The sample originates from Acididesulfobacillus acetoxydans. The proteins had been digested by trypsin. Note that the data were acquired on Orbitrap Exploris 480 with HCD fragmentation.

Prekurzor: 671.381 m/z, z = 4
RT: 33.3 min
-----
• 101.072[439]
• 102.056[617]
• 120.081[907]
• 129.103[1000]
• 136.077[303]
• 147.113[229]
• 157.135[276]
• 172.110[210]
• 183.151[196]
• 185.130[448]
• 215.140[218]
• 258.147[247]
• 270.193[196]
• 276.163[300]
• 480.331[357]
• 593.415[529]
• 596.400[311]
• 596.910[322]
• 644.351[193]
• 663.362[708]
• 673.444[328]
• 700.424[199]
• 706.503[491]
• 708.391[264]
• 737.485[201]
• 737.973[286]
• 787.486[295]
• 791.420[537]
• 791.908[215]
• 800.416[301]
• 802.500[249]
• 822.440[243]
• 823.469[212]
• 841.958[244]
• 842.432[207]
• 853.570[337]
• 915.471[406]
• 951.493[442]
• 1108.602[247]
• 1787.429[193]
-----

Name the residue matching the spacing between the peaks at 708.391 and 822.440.
The distance between the peaks is 114.049, which fits the residue mass of asparagine (N), 114.043.

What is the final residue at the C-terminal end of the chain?
Residue: lysine (K).

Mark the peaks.
147.113 is y_1 +K; 708.391 is y_6; 822.440 is y_7 +N; 915.471 is y_16^2+; 270.193 is b_2 +RI; 480.331 is b_4 +PL; 593.415 is b_5 +L; 706.503 is b_6 +I; 853.570 is b_7 +F; 596.400 is b_10^2+ +KPI; 673.444 is b_12^2+ +PG; 129.103 is y_1-H2O; 258.147 is y_2-H2O; 101.072 is Imm-Q; 102.056 is Imm-E; 120.081 is Imm-F

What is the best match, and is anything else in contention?
  RIPLLIFKPIPGQEEENATFLEK: secure, 99%

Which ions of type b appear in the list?
b2, b4, b5, b6, b7, b10 and b12.

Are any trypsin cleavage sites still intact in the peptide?
No cut occurred after R1, so the count is 1.